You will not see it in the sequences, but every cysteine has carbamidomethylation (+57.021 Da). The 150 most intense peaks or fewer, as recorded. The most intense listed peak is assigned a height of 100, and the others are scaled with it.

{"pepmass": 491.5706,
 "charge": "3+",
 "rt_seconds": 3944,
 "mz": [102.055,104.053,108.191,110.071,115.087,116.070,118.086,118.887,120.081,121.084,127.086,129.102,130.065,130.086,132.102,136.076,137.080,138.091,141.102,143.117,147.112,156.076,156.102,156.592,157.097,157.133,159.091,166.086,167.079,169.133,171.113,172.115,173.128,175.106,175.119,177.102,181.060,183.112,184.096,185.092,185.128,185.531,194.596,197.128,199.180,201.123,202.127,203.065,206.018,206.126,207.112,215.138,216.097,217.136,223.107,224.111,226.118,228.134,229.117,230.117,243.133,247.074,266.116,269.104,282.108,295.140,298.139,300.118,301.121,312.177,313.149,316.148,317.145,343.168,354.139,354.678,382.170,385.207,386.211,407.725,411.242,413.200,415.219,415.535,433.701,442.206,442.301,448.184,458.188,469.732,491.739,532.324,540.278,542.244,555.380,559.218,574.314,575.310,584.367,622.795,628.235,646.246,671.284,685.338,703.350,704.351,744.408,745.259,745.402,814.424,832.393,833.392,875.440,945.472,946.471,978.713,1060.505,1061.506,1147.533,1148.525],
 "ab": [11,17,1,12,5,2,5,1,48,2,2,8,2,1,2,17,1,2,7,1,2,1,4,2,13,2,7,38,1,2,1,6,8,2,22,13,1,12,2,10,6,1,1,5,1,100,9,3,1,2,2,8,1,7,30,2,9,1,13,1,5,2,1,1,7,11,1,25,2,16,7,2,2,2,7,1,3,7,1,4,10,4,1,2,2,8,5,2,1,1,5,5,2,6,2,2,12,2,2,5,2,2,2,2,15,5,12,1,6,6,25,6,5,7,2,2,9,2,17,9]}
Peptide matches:
- DLPSDIEEYVHR 99%
Theoretical neutral mass: 1471.6943 Da; Mass error: -3.0 ppm; Intensity explained: 47%; Cleavages seen: 10 of 11
Labelled peaks: 201.123 -> a2 | 300.118 -> internal PSD | 832.393 -> y6 | 175.119 -> y1 | 136.076 -> imm Y | 1147.533 -> y9 | 312.177 -> y2 | 703.350 -> y5 | 229.117 -> b2 | 574.314 -> y4 | 110.071 -> imm H | 102.055 -> imm E | 411.242 -> y3 | 1060.505 -> y8 | 202.127 -> a2 isotope | 945.472 -> y7 | 282.108 -> internal PSD-H2O | 385.207 -> a4 | 833.392 -> y6 isotope | 542.244 -> internal PSDIE | 704.351 -> y5 isotope | 622.795 -> y10++ | 413.200 -> b4 | 671.284 -> internal PSDIEE | 1061.506 -> y8 isotope | 301.121 -> internal PSD isotope | 415.535 -> y10+++ | 343.168 -> y5-H2O++ | 685.338 -> y5-H2O | 316.148 -> internal SDI | 156.592 -> y2++ | 206.126 -> y3++ | 946.471 -> y7 isotope | 298.139 -> internal SDI-H2O | 386.211 -> a4 isotope | 137.080 -> imm Y isotope

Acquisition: Sample species: Homo sapiens. Recorded for this sample: clinical group: rheumatoid arthritis; material: CD14+ monocytes; treatment: tocilizumab; time: 4 months; method: LC-MS/MS Q Exactive. How were the ions fragmented? By HCD.